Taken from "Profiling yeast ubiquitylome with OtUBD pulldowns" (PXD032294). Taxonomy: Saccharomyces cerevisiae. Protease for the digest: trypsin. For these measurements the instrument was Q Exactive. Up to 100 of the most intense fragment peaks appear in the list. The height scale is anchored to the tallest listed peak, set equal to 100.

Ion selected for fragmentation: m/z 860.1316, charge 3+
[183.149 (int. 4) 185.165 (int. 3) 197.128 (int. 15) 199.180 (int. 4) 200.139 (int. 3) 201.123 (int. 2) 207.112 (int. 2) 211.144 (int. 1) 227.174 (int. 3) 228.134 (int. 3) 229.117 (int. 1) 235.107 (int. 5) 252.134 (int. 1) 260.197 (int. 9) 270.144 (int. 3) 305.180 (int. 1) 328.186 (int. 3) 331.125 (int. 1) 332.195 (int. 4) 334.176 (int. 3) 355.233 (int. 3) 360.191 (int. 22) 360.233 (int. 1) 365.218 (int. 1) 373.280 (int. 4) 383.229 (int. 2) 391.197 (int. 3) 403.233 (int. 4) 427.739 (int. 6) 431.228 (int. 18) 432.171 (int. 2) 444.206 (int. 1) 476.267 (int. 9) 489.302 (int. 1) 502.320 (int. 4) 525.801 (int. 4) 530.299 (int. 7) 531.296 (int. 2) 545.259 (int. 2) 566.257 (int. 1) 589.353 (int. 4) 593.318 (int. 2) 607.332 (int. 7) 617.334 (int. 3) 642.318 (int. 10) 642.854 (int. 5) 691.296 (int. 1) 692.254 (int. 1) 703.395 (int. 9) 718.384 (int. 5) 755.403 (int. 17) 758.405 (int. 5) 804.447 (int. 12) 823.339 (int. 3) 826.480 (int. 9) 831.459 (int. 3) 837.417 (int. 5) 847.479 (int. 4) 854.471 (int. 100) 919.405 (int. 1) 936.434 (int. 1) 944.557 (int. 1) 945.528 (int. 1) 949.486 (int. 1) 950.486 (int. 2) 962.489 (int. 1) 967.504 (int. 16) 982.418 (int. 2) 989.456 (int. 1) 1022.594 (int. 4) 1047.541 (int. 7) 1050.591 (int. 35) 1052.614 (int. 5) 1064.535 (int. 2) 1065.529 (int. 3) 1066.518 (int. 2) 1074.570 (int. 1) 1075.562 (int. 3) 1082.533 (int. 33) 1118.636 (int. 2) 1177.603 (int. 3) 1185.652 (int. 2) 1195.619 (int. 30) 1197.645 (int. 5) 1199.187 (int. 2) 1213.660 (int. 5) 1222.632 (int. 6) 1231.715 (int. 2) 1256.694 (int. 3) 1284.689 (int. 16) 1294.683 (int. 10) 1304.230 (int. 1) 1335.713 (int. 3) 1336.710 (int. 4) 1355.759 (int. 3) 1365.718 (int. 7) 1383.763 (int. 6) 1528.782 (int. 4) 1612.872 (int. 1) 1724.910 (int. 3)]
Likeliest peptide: RQIEDLVPVYAVLDYTNSEIIK [near certain, 99%]
Modified residues: none | Matched intensity: 78% | Backbone bonds with an ion: 16 of 21 | Source protein: Acetolactate synthase small subunit, mitochondrial (ILV6, P25605) | Organism: Saccharomyces cerevisiae | Measured neutral mass: 2577.373 Da | Order not shown by the fragments: R1-D5, I21-K22
Peak labels: 197.128 -> int VP, 199.180 -> int II-CO, 201.123 -> int DL-CO, 207.112 -> int YA-CO, 227.174 -> int II, 229.117 -> int DL, 235.107 -> int YA, 260.197 -> y2, 328.186 -> int DLV, 331.125 -> int NSE, 334.176 -> int VYA, 360.191 -> int PVY, 373.280 -> y3, 427.739 -> b7++, 431.228 -> int PVYA, 432.171 -> int TNSE, 444.206 -> int NSEI, 476.267 -> b8++, 502.320 -> y4, 525.801 -> b9++, 530.299 -> int PVYAV, 589.353 -> y5, 607.332 -> b10++, 642.318 -> b5, 642.854 -> b11++, 703.395 -> y6, 755.403 -> b6, 804.447 -> y7, 826.480 -> a7, 854.471 -> b7, 949.486 -> y8-H2O, 950.486 -> y8-NH3, 967.504 -> y8, 1022.594 -> a9, 1050.591 -> b9, 1064.535 -> y9-H2O, 1082.533 -> y9, 1177.603 -> y10-H2O, 1185.652 -> a10, 1195.619 -> y10, 1213.660 -> b10, 1256.694 -> a11, 1284.689 -> b11, 1294.683 -> y11, 1355.759 -> a12, 1365.718 -> y12, 1383.763 -> b12, 1528.782 -> y13, 1724.910 -> y15